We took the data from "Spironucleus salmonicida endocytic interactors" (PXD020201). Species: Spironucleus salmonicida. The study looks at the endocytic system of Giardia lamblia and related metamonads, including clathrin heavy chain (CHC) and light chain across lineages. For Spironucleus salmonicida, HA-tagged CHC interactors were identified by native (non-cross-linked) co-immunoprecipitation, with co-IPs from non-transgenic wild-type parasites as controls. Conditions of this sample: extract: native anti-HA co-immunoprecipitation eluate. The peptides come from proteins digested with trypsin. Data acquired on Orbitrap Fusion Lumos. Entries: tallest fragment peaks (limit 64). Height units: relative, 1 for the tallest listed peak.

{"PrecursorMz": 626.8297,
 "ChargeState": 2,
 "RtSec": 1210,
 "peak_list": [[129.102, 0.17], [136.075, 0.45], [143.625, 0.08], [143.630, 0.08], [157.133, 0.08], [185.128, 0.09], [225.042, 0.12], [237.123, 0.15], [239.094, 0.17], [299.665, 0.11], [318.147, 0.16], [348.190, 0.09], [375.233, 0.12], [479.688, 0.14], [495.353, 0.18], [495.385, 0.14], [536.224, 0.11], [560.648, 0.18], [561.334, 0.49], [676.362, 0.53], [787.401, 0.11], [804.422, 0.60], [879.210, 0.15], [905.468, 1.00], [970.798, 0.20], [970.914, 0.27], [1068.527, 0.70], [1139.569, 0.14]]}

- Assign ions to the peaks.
    375.233 y(3)
  561.334 y(5)
  676.362 y(6)
  804.422 y(7)
  905.468 y(8)
  1068.527 y(9)
  1139.569 y(10)
  185.128 b(2)
  348.190 b(3)
  787.401 y(7)-NH3
  157.133 a(2)
  136.075 imm(Y)

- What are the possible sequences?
  LAYTQDSVVTR (99%)

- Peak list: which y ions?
  y3, y5, y6, y7, y8, y9 and y10.

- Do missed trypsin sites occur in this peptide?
  Zero missed sites.

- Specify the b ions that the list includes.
  b2 and b3.

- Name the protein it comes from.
  EF-hand domain-containing protein (SS50377_17564, V6LE65), residues 161 to 171.